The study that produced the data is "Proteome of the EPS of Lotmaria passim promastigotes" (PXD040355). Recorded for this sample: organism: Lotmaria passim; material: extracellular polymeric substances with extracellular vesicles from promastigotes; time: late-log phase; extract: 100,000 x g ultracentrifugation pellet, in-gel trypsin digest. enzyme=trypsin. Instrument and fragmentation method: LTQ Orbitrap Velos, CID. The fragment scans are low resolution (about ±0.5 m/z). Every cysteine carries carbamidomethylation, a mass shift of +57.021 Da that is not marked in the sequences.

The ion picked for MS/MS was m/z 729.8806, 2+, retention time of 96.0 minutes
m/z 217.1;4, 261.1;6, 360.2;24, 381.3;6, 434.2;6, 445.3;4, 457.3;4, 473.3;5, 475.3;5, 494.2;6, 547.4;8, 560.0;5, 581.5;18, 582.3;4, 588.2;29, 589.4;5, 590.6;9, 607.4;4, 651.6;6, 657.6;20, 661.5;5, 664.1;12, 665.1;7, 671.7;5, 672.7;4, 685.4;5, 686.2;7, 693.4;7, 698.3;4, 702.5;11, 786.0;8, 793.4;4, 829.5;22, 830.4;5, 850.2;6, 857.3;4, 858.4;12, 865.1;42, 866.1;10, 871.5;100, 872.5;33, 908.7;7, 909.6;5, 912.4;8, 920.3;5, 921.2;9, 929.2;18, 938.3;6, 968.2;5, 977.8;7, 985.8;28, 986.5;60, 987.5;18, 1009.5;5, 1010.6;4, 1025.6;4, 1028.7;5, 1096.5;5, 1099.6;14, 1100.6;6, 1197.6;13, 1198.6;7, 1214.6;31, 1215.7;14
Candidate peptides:
1. MLDLDPNILTADK	99%
Precursor error: +2.1 ppm | Cleavages seen: 8 of 12 | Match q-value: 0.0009 | Order not shown by the fragments: M1-L2, N7-I8, T10-A11, D12-K13
Ion assignments:
m/z 217.1;4 a2, 261.1;6 n/a, 360.2;24 b3, 381.3;6 n/a, 434.2;6 y4, 445.3;4 a4, 457.3;4 n/a, 473.3;5 b4, 475.3;5 n/a, 494.2;6 n/a, 547.4;8 y5, 560.0;5 n/a, 581.5;18 n/a, 582.3;4 n/a, 588.2;29 b5, 589.4;5 b5 isotope, 590.6;9 n/a, 607.4;4 n/a, 651.6;6 n/a, 657.6;20 n/a, 661.5;5 n/a, 664.1;12 n/a, 665.1;7 n/a, 671.7;5 n/a, 672.7;4 n/a, 685.4;5 b6, 686.2;7 n/a, 693.4;7 n/a, 698.3;4 n/a, 702.5;11 n/a, 786.0;8 n/a, 793.4;4 n/a, 829.5;22 n/a, 830.4;5 n/a, 850.2;6 n/a, 857.3;4 n/a, 858.4;12 n/a, 865.1;42 n/a, 866.1;10 n/a, 871.5;100 y8, 872.5;33 y8 isotope, 908.7;7 n/a, 909.6;5 n/a, 912.4;8 b8, 920.3;5 n/a, 921.2;9 n/a, 929.2;18 n/a, 938.3;6 n/a, 968.2;5 n/a, 977.8;7 n/a, 985.8;28 n/a, 986.5;60 y9, 987.5;18 y9 isotope, 1009.5;5 n/a, 1010.6;4 n/a, 1025.6;4 b9, 1028.7;5 n/a, 1096.5;5 n/a, 1099.6;14 y10, 1100.6;6 y10 isotope, 1197.6;13 b11, 1198.6;7 b11 isotope, 1214.6;31 y11, 1215.7;14 y11 isotope